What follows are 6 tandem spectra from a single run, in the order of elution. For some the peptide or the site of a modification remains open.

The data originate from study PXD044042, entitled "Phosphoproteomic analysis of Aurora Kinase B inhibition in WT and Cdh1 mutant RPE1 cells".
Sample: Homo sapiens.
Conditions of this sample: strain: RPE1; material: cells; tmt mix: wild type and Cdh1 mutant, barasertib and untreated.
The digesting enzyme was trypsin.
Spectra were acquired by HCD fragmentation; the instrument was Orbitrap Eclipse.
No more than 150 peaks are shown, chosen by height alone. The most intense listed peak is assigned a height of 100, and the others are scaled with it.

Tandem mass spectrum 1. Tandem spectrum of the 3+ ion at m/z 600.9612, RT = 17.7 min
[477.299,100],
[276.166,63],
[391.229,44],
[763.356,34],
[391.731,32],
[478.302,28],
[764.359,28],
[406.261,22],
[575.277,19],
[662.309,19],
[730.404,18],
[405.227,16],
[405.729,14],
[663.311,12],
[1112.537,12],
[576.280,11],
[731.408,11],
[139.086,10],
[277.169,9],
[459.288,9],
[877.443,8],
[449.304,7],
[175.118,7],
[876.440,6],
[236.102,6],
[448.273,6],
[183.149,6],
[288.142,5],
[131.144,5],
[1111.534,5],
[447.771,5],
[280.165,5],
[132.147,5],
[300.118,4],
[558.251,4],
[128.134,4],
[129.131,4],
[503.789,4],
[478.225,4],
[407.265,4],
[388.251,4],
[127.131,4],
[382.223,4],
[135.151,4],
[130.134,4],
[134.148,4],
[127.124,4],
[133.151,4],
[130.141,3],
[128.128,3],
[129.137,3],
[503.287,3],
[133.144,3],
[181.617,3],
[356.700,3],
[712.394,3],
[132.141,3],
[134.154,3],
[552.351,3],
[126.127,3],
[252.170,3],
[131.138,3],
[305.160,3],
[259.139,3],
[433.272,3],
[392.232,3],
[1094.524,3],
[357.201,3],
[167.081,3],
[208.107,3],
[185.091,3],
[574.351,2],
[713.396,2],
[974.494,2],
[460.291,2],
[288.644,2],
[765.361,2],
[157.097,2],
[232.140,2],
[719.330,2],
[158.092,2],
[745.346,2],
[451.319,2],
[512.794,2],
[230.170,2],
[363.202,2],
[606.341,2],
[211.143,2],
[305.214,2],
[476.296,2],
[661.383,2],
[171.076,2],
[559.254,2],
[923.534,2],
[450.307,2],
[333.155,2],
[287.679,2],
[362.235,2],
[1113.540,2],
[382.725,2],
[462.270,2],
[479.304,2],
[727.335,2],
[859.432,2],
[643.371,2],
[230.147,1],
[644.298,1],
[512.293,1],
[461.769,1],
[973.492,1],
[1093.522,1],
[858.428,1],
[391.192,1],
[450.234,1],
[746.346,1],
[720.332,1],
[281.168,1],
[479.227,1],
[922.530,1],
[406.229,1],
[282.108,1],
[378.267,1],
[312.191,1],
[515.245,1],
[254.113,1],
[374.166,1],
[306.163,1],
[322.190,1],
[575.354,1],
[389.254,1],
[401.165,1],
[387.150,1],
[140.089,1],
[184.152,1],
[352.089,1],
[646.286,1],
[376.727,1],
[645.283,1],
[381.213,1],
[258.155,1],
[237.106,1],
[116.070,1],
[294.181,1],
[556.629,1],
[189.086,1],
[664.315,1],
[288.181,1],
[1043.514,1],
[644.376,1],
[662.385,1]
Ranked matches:
#1 [+304.2071]-TAPSS[+79.9663]PLTSPSDTR (0.90)
#2 [+304.2071]-TAPS[+79.9663]SPLTSPSDTR (0.05)
These differ only in where the modification sits.
Annotated peaks (best match):
126.127 → reporter ion
127.124 → reporter ion
127.131 → reporter ion
128.128 → reporter ion
128.134 → reporter ion
129.131 → reporter ion
129.137 → reporter ion
130.134 → reporter ion
130.141 → reporter ion
131.138 → reporter ion
131.144 → reporter ion
132.141 → reporter ion
132.147 → reporter ion
133.144 → reporter ion
133.151 → reporter ion
134.148 → reporter ion
134.154 → reporter ion
135.151 → reporter ion
157.097 → PS-CO internal
158.092 → y1-NH3
167.081 → PS-H2O internal
171.076 → TS-H2O internal
175.118 → y1
183.149 → PL-CO internal
184.152 → PL-CO internal 13C
185.091 → PS internal
189.086 → TS internal
211.143 → PL internal
258.155 → y2-H2O
259.139 → y2-NH3
276.166 → y2
277.169 → y2 13C
282.108 → PSD-H2O internal
288.142 → y5++
288.644 → y5++ 13C
294.181 → PLT-H2O internal
300.118 → PSD internal
305.214 → tag ion
312.191 → PLT internal
352.089 → PSS[+79.9663] internal
374.166 → y3-NH3
378.267 → a1
387.150 → SPSD internal
391.192 → y3
401.165 → PSDT internal
406.261 → b1
407.265 → b1 13C
449.304 → a2
450.307 → a2 13C
459.288 → b2-H2O
460.291 → b2-H2O 13C
477.299 → b2
478.225 → y4
478.302 → b2 13C
479.227 → y4 13C
479.304 → b2 13C2
558.251 → y5-NH3
559.254 → y5-NH3 13C
574.351 → b3
575.277 → y5
575.354 → b3 13C
576.280 → y5 13C
643.371 → b4-H2O
644.298 → y6-H2O
644.376 → b4-H2O 13C
645.283 → y6-NH3
661.383 → b4
662.309 → y6
662.385 → b4 13C
663.311 → y6 13C
664.315 → y6 13C2
730.404 → b5-H3PO4
731.408 → b5-H3PO4 13C
745.346 → y7-H2O
746.346 → y7-H2O 13C
763.356 → y7
764.359 → y7 13C
765.361 → y7 13C2
858.428 → y8-H2O
876.440 → y8
973.492 → y9

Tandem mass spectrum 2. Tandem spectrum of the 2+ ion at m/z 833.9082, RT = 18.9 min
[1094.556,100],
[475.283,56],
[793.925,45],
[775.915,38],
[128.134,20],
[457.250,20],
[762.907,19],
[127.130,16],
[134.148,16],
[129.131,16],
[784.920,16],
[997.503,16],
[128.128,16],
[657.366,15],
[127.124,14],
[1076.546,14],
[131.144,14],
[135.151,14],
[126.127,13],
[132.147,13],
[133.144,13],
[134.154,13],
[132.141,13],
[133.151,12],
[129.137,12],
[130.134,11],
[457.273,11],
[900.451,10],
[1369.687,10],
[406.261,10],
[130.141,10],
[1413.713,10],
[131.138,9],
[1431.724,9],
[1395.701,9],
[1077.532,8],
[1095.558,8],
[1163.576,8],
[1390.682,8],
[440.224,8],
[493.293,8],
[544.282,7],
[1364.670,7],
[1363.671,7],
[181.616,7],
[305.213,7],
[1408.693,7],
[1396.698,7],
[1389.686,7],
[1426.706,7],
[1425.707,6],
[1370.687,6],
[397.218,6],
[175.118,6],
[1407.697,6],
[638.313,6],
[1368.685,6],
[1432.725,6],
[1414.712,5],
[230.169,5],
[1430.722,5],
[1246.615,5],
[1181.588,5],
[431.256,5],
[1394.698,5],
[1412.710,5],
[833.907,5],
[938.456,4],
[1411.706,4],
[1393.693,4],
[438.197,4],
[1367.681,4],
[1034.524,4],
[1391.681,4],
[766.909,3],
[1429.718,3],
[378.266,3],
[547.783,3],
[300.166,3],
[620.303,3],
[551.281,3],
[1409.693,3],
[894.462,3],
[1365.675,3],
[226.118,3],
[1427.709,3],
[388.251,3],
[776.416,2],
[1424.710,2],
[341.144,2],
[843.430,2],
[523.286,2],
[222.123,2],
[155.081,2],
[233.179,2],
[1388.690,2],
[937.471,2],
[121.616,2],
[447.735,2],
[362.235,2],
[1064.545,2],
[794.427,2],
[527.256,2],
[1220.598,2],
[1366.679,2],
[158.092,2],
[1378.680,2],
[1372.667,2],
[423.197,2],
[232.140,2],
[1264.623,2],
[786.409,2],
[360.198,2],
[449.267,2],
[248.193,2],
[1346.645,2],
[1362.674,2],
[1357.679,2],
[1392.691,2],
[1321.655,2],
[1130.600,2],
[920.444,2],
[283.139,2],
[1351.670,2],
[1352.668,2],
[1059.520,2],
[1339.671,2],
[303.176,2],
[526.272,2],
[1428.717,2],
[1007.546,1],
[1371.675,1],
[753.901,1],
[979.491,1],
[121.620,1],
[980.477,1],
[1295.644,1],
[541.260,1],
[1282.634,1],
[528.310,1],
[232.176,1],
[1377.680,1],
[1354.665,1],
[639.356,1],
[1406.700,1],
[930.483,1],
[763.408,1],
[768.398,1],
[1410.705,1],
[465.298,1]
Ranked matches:
#1 [+304.2071]-TS[+79.9663]PPGGELSPGAGR (0.98)
Annotated peaks:
126.127 → reporter ion
127.124 → reporter ion
127.130 → reporter ion
128.128 → reporter ion
128.134 → reporter ion
129.131 → reporter ion
129.137 → reporter ion
130.134 → reporter ion
130.141 → reporter ion
131.138 → reporter ion
131.144 → reporter ion
132.141 → reporter ion
132.147 → reporter ion
133.144 → reporter ion
133.151 → reporter ion
134.148 → reporter ion
134.154 → reporter ion
135.151 → reporter ion
155.081 → PG internal
158.092 → y1-NH3
175.118 → y1
226.118 → PGA internal
232.140 → y2
283.139 → PGAG internal
303.176 → y3
305.213 → tag ion
341.144 → PGGE internal
360.198 → y4
378.266 → a1
406.261 → b1
438.197 → PPGGE internal
440.224 → y5-NH3
457.250 → y5
475.283 → b2-H3PO4
526.272 → y6-H2O
527.256 → y6-NH3
541.260 → PGGELS internal
544.282 → y6
547.783 → y12++
551.281 → PPGGEL internal
639.356 → y7-H2O
657.366 → y7
768.398 → y8-H2O
784.920 → p-H3PO4++
786.409 → y8
833.907 → p++
843.430 → y9
900.451 → y10
979.491 → y11-H2O
980.477 → y11-NH3
997.503 → y11
1076.546 → y12-H2O
1077.532 → y12-NH3
1094.556 → y12
1095.558 → y12 13C
1163.576 → y13-H3PO4

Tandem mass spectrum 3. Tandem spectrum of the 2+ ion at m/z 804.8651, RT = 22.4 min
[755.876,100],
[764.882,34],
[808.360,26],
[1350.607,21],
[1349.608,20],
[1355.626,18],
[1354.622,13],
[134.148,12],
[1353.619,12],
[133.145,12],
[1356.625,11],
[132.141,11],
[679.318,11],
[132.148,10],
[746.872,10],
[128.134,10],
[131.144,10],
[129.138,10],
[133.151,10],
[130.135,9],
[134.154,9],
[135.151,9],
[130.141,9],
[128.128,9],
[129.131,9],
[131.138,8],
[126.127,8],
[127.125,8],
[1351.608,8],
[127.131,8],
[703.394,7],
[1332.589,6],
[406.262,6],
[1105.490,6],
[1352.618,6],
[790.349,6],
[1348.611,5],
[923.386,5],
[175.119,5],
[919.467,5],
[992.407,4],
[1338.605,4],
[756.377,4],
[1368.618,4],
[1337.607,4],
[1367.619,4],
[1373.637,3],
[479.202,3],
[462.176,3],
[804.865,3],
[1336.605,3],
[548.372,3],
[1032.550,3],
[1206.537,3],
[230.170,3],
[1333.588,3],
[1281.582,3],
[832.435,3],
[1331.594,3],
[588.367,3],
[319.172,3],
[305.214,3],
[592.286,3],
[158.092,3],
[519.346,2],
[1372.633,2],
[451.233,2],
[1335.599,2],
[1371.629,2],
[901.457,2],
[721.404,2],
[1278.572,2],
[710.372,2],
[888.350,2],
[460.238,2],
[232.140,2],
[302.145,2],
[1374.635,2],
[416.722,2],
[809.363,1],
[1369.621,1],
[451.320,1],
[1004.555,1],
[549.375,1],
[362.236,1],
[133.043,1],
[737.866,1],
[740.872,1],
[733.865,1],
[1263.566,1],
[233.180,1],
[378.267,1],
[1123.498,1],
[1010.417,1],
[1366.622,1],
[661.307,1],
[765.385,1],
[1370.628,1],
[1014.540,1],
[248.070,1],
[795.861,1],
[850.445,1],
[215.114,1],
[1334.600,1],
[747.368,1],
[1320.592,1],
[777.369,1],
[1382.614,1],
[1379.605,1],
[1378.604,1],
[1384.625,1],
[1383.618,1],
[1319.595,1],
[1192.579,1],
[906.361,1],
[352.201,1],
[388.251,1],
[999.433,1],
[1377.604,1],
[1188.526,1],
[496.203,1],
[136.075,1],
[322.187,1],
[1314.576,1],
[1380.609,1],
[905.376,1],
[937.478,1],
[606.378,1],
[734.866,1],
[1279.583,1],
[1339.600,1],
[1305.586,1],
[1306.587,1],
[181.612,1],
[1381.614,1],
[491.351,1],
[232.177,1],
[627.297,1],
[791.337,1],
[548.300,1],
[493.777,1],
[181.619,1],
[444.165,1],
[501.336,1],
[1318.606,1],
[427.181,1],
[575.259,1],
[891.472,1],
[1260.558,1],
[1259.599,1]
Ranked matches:
#1 [+304.2071]-TLS[+79.9663]DESLC[+57.0215]SGR (0.99)
Annotated peaks:
126.127 → reporter ion
127.125 → reporter ion
127.131 → reporter ion
128.128 → reporter ion
128.134 → reporter ion
129.131 → reporter ion
129.138 → reporter ion
130.135 → reporter ion
130.141 → reporter ion
131.138 → reporter ion
131.144 → reporter ion
132.141 → reporter ion
132.148 → reporter ion
133.043 → imm C(cam)
133.145 → reporter ion
133.151 → reporter ion
134.148 → reporter ion
134.154 → reporter ion
135.151 → reporter ion
158.092 → y1-NH3
175.119 → y1
215.114 → y2-NH3
232.140 → y2
248.070 → C[+57.0215]S internal
302.145 → y3-NH3
305.214 → tag ion
319.172 → y3
378.267 → a1
406.262 → b1
462.176 → y4-NH3
479.202 → y4
491.351 → a2
501.336 → b2-H2O
519.346 → b2
575.259 → y5-NH3
588.367 → b3-H3PO4
592.286 → y5
661.307 → y6-H2O
679.318 → y6
703.394 → b4-H3PO4
755.876 → p-H3PO4++
756.377 → p-H3PO4++ 13C
790.349 → y7-H2O
791.337 → y7-NH3
795.861 → p-H2O++
804.865 → p++
808.360 → y7
809.363 → y7 13C
832.435 → b5-H3PO4
905.376 → y8-H2O
906.361 → y8-NH3
919.467 → b6-H3PO4
923.386 → y8
992.407 → y9-H3PO4
999.433 → b6-H2O
1032.550 → b7-H3PO4
1105.490 → y10-H3PO4
1192.579 → b8-H3PO4

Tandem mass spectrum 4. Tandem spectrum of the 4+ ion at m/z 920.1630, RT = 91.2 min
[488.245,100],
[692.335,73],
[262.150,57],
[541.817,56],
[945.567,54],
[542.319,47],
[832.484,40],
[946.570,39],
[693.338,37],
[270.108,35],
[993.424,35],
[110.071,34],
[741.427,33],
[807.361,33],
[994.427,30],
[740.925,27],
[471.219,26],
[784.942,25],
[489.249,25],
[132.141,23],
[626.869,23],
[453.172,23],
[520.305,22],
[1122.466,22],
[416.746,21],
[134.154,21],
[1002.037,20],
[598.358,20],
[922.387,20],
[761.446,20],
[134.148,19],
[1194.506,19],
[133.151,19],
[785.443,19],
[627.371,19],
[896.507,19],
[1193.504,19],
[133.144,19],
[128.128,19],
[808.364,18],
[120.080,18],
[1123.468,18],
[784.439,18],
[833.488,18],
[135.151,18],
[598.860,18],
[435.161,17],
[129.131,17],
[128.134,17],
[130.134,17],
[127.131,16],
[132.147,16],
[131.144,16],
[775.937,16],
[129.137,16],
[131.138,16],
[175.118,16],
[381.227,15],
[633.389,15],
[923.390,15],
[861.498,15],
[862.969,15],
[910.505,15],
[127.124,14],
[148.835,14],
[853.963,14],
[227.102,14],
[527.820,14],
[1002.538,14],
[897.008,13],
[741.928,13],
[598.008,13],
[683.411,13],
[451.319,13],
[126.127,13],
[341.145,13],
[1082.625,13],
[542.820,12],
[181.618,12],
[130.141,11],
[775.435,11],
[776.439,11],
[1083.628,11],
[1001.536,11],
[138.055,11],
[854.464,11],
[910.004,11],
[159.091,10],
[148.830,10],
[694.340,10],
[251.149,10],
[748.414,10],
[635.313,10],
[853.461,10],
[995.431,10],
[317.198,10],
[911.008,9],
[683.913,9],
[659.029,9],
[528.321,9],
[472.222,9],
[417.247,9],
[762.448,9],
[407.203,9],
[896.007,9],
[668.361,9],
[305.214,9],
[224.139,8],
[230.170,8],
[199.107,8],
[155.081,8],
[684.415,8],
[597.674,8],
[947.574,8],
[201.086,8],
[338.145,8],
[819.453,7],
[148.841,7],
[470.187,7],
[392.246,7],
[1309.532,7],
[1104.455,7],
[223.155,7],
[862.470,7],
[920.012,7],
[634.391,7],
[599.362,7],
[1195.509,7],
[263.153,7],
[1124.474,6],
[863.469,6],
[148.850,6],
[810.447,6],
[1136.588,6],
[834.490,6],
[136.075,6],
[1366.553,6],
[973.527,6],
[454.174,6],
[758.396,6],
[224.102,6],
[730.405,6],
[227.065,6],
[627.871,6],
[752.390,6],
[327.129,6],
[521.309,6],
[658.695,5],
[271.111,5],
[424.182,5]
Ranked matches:
#1 [+304.2071]-SQLQALHIGLDSSS[+79.9663]IGS[+79.9663]GPGDAEADDGFPESR (0.30)
#2 [+304.2071]-SQLQALHIGLDS[+79.9663]SSIGS[+79.9663]GPGDAEADDGFPESR (0.25)
#3 [+304.2071]-SQLQALHIGLDSS[+79.9663]SIGS[+79.9663]GPGDAEADDGFPESR (0.25)
#4 [+304.2071]-SQLQALHIGLDSS[+79.9663]S[+79.9663]IGSGPGDAEADDGFPESR (0.05)
These differ only in where the modification sits.
Annotated peaks (best match):
110.071 → imm H
120.080 → imm F
126.127 → reporter ion
127.124 → reporter ion
127.131 → reporter ion
128.128 → reporter ion
128.134 → reporter ion
129.131 → reporter ion
129.137 → reporter ion
130.134 → reporter ion
130.141 → reporter ion
131.138 → reporter ion
131.144 → reporter ion
132.141 → reporter ion
132.147 → reporter ion
133.144 → reporter ion
133.151 → reporter ion
134.148 → reporter ion
134.154 → reporter ion
135.151 → reporter ion
155.081 → GP internal
175.118 → y1
199.107 → PE-CO internal
201.086 → AE internal
223.155 → LH-CO internal
227.102 → PE internal
251.149 → LH internal
262.150 → y2
263.153 → y2 13C
270.108 → PGD internal
271.111 → PGD internal 13C
305.214 → tag ion
327.129 → GPGD internal
341.145 → PGDA internal
392.246 → b1
470.187 → PGDAE internal
471.219 → y4-NH3
472.222 → y4-NH3 13C
488.245 → y4
489.249 → y4 13C
520.305 → b2
521.309 → b2 13C
541.817 → b7++
542.319 → b7++ 13C
542.820 → b7++ 13C2
598.358 → b8++
598.860 → b8++ 13C
599.362 → b8++ 13C2
626.869 → b9++
627.371 → b9++ 13C
627.871 → b9++ 13C2
633.389 → b3
634.391 → b3 13C
635.313 → y5
683.411 → b10++
683.913 → b10++ 13C
684.415 → b10++ 13C2
692.335 → y6
693.338 → y6 13C
694.340 → y6 13C2
740.925 → b11++
741.427 → b11++ 13C
741.928 → b11++ 13C2
761.446 → b4
762.448 → b4 13C
775.435 → b12-H2O++
775.937 → b12-H2O++ 13C
776.439 → b12-H2O++ 13C2
784.439 → b12++
784.942 → b12++ 13C
785.443 → b12++ 13C2
807.361 → y7
808.364 → y7 13C
832.484 → b5
833.488 → b5 13C
834.490 → b5 13C2
862.470 → b14-H3PO4++
922.387 → y8
923.390 → y8 13C
945.567 → b6
946.570 → b6 13C
947.574 → b6 13C2
993.424 → y9
994.427 → y9 13C
995.431 → y9 13C2
1082.625 → b7
1083.628 → b7 13C
1104.455 → y10-H2O
1122.466 → y10
1123.468 → y10 13C
1124.474 → y10 13C2
1193.504 → y11
1194.506 → y11 13C
1195.509 → y11 13C2

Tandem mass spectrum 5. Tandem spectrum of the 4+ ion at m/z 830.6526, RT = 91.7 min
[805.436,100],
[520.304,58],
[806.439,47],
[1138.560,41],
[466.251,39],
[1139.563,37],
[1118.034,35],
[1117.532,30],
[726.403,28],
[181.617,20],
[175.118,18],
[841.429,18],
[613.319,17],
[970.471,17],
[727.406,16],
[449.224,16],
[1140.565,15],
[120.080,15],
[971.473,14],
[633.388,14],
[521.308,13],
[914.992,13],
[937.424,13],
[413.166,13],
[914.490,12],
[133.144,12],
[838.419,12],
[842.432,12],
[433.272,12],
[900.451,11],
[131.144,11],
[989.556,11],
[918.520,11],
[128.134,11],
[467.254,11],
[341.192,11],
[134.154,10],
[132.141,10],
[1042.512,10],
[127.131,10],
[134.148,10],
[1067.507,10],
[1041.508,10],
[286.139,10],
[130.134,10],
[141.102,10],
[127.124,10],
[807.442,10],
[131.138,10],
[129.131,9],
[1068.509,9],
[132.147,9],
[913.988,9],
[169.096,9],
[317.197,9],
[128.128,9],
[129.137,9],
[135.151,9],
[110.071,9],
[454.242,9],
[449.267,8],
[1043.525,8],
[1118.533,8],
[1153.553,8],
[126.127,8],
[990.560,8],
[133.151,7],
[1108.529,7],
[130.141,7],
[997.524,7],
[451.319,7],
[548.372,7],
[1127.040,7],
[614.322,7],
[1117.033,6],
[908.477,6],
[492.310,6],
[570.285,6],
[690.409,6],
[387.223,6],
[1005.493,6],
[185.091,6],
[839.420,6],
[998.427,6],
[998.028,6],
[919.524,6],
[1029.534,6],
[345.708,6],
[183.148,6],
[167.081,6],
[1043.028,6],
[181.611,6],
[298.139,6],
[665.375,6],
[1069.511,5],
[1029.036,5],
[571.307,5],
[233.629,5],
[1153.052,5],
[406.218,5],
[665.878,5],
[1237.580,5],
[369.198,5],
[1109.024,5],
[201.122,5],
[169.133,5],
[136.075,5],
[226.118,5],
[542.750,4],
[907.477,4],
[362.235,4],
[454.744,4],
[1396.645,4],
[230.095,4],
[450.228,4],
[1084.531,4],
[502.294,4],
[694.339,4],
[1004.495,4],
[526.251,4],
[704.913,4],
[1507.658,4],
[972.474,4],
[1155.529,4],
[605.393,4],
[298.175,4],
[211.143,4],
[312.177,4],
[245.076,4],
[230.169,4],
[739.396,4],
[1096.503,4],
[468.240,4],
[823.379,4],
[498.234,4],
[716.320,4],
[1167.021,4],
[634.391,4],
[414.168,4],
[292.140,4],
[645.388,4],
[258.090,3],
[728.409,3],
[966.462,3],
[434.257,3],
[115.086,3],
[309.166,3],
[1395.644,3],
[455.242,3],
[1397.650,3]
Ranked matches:
#1 [+304.2071]-GSALGDLAPSRPPSFS[+79.9663]PC[+57.0215]PAEDLFPGHR (0.60)
#2 [+304.2071]-GSALGDLAPSRPPS[+79.9663]FSPC[+57.0215]PAEDLFPGHR (0.30)
#3 [+304.2071]-GSALGDLAPS[+79.9663]RPPSFSPC[+57.0215]PAEDLFPGHR (0.05)
These differ only in where the modification sits.
Annotated peaks (best match):
110.071 → imm H
120.080 → imm F
126.127 → reporter ion
127.124 → reporter ion
127.131 → reporter ion
128.128 → reporter ion
128.134 → reporter ion
129.131 → reporter ion
129.137 → reporter ion
130.134 → reporter ion
130.141 → reporter ion
131.138 → reporter ion
131.144 → reporter ion
132.141 → reporter ion
132.147 → reporter ion
133.144 → reporter ion
133.151 → reporter ion
134.148 → reporter ion
134.154 → reporter ion
135.151 → reporter ion
141.102 → AP-CO internal
167.081 → PS-H2O internal
169.096 → AP internal
175.118 → y1
185.091 → PS internal
230.095 → PC[+57.0215]-CO internal
233.629 → y4++
245.076 → ED internal
258.090 → PC[+57.0215] internal
286.139 → LGD internal
292.140 → PGH internal
298.139 → PAE internal
312.177 → y2
341.192 → PSR internal
362.235 → b1
369.198 → y3
413.166 → PAED internal
414.168 → PAED internal 13C
449.224 → y4-NH3
449.267 → b2
450.228 → y4-NH3 13C
466.251 → y4
467.254 → y4 13C
492.310 → a3
502.294 → b3-H2O
520.304 → b3
521.308 → b3 13C
526.251 → PAEDL internal
605.393 → a4
613.319 → y5
614.322 → y5 13C
633.388 → b4
634.391 → b4 13C
665.375 → b11++
665.878 → b11++ 13C
690.409 → b5
716.320 → y18+++
726.403 → y6
727.406 → y6 13C
728.409 → y6 13C2
805.436 → b6
806.439 → b6 13C
807.442 → b6 13C2
841.429 → y7
842.432 → y7 13C
913.988 → b16-H3PO4++
914.490 → b16-H3PO4++ 13C
914.992 → b16-H3PO4++ 13C2
918.520 → b7
919.524 → b7 13C
970.471 → y8
971.473 → y8 13C
972.474 → y8 13C2
989.556 → b8
990.560 → b8 13C
1041.508 → y9
1042.512 → y9 13C
1117.033 → y20-H3PO4++
1138.560 → y10
1139.563 → y10 13C
1140.565 → y10 13C2
1395.644 → y12
1396.645 → y12 13C
1397.650 → y12 13C2

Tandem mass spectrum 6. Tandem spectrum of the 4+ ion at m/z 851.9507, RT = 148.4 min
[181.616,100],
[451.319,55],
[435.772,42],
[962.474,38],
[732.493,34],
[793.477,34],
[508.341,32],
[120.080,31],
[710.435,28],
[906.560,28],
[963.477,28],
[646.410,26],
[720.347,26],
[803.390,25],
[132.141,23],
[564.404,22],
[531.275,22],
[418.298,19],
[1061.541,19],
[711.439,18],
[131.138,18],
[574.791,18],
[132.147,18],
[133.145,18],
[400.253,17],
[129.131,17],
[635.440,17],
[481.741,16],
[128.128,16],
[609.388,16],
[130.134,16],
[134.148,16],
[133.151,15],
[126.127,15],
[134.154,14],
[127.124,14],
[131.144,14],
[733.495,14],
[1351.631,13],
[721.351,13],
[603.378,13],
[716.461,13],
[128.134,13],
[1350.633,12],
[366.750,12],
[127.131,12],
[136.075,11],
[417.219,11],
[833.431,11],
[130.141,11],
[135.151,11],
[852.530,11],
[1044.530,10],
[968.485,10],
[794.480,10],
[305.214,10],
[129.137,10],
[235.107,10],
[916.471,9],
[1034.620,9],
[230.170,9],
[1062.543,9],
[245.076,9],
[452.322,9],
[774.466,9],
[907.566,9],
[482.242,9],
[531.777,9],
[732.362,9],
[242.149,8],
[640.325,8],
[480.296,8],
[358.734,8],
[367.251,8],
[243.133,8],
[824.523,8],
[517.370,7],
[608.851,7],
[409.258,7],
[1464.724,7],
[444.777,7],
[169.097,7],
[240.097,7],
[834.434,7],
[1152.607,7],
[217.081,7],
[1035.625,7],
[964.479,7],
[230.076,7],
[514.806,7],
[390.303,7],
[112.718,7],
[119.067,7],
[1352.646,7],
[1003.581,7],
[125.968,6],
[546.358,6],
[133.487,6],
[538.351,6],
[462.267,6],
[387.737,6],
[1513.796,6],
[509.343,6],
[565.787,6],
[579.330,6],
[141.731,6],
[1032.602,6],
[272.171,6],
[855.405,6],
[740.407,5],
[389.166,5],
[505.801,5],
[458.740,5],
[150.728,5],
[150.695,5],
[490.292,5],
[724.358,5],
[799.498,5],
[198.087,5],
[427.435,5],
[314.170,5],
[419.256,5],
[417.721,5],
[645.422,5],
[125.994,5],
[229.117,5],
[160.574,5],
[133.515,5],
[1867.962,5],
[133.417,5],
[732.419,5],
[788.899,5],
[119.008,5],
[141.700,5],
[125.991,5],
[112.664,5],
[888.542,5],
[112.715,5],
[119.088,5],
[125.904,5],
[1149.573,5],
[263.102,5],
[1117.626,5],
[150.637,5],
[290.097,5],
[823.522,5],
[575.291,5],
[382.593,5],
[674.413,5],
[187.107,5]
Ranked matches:
#1 [+304.2071]-NADDLEVSSDIIEAVAISSNSFITTGK[+304.2071] (0.90)
Annotated peaks:
120.080 → imm F
126.127 → reporter ion
127.124 → reporter ion
127.131 → reporter ion
128.128 → reporter ion
128.134 → reporter ion
129.131 → reporter ion
129.137 → reporter ion
130.134 → reporter ion
130.141 → reporter ion
131.138 → reporter ion
131.144 → reporter ion
132.141 → reporter ion
132.147 → reporter ion
133.145 → reporter ion
133.151 → reporter ion
134.148 → reporter ion
134.154 → reporter ion
135.151 → reporter ion
242.149 → AVA internal
290.097 → SSD internal
305.214 → tag ion
314.170 → IEA internal
389.166 → VSSD internal
419.256 → b1
451.319 → y1
452.322 → y1 13C
490.292 → b2
508.341 → y2
509.343 → y2 13C
609.388 → y3
710.435 → y4
711.439 → y4 13C
720.347 → b4
721.351 → b4 13C
823.522 → y5
833.431 → b5
834.434 → b5 13C
962.474 → b6
963.477 → b6 13C
964.479 → b6 13C2
1061.541 → b7
1062.543 → b7 13C
1350.633 → b10
1351.631 → b10 13C
1352.646 → b10 13C2